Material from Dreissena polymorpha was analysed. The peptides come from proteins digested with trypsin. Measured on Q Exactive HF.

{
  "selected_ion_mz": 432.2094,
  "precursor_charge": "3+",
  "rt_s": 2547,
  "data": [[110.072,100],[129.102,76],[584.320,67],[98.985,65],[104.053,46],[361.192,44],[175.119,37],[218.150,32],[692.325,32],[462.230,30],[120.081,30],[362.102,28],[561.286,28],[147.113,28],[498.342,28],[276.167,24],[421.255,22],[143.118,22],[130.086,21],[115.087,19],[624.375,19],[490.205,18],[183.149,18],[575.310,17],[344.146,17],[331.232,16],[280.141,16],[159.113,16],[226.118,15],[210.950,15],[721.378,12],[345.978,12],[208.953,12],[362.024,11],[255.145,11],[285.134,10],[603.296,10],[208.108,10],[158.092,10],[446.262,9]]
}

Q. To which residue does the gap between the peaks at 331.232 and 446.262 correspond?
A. Observed 115.030, residue mass 115.027, matched to aspartate (D).

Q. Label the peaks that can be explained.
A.
147.113: y1
218.150: y2
331.232: y3
446.262: y4
561.286: y5
692.325: y6
490.205: b4
603.296: b5
129.102: y1-H2O
130.086: y1-NH3
226.118: b2-NH3
344.146: internal-DDL
362.102: internal-MDD
104.053: imm(M)

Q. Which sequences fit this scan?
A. NKC[+57.0215]SLMDDLAK (confident, 99%)